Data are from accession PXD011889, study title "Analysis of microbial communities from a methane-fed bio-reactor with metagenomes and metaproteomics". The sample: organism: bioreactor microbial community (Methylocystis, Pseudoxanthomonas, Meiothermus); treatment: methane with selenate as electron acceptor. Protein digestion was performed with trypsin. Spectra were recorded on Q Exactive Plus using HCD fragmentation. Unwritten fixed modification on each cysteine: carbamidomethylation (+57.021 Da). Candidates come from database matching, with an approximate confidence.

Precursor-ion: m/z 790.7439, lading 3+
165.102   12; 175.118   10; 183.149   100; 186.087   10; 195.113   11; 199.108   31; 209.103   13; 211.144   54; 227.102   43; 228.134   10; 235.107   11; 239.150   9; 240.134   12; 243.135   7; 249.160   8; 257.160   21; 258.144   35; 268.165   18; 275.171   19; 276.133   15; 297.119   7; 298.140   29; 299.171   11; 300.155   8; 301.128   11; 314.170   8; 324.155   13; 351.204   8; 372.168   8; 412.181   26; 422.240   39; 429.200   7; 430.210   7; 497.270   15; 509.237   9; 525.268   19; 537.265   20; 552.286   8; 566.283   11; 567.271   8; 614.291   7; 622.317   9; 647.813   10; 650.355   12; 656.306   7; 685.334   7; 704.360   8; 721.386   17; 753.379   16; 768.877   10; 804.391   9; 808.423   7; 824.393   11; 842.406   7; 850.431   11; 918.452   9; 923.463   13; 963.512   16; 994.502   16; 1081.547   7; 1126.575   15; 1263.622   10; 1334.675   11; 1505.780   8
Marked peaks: 275.171 (y2) | 422.240 (y3) | 537.265 (y4) | 650.355 (y5) | 721.386 (y6) | 850.431 (y7) | 963.512 (y8) | 1126.575 (y9) | 1263.622 (y10) | 1334.675 (y11) | 211.144 (b2) | 622.317 (b6) | 704.360 (b13(2+)) | 257.160 (y2-H2O) | 258.144 (y2-NH3) | 923.463 (y16-NH3(2+)) | 183.149 (a2) | 298.140 (internal-PEA) | 299.171 (internal-ANL) | 300.155 (internal-ALD) | 314.170 (internal-LEA) | 324.155 (internal-PPE) | 372.168 (internal-AHY) | 412.181 (internal-PEAN) | 429.200 (internal-EALD) | 430.210 (internal-ANLM) | 509.237 (internal-PPEAN) | 525.268 (internal-PEANL) | 656.306 (internal-PEANLM)
Best match: LPPEANLMAVAHYLEALDFQK
Match confidence: very strong
Calculated monoisotopic mass: 2369.2090 Da
Explained intensity: 58%
Cleavages seen: 12 of 20
Protein match: Uptake hydrogenase large subunit (EHO51_17480, A0A3G8MAN2)
Location: 220-240
Observed mass: 2369.210 Da
Order not shown by the fragments: L1-P2, P3-N6, L7-V10, Q20-K21